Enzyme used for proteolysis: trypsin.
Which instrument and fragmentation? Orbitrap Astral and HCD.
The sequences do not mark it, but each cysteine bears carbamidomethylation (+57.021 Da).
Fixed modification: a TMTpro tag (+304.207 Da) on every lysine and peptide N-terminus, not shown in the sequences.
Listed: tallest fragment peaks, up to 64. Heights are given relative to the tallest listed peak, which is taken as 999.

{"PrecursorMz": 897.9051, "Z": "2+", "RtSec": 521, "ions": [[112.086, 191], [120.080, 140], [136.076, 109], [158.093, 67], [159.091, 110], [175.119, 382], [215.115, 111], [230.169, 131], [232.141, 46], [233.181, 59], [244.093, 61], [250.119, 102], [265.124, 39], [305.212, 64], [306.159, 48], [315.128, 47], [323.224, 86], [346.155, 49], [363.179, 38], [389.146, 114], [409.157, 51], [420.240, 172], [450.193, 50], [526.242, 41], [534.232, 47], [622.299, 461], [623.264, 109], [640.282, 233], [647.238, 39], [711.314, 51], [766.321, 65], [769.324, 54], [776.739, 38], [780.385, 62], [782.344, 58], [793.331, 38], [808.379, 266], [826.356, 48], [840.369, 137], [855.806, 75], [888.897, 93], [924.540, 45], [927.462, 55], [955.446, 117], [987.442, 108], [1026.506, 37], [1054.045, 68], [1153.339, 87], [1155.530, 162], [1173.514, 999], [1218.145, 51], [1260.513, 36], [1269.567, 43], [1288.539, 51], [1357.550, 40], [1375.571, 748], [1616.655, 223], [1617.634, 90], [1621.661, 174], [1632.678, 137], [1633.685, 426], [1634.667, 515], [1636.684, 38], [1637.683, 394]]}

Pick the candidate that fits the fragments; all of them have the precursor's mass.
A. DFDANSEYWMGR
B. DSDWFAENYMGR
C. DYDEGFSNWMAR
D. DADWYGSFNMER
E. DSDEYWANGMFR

B, sequence DSDWFAENYMGR. Matching b and y ions: 5 for A, 17 for B, 3 for C, 5 for D and 6 for E.

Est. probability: 99%
Fragment annotation:
175.119  y1
232.141  y2
363.179  y3
526.242  y4
640.282  y5
769.324  y6
840.369  y7
987.442  y8
1173.514  y9
1288.539  y10
1375.571  y11
420.240  b1
622.299  b3
808.379  b4
955.446  b5
1155.530  b7
1269.567  b8
158.093  y1-NH3
215.115  y2-NH3
346.155  y3-NH3
623.264  y5-NH3
1357.550  y11-H2O
780.385  a4
888.897  parent-H2O^2+
244.093  int. EN
315.128  int. AEN
389.146  int. SDW
534.232  int. WFAE
112.086  imm R-NH3
120.080  imm F
136.076  imm Y
159.091  imm W
305.212  whole tag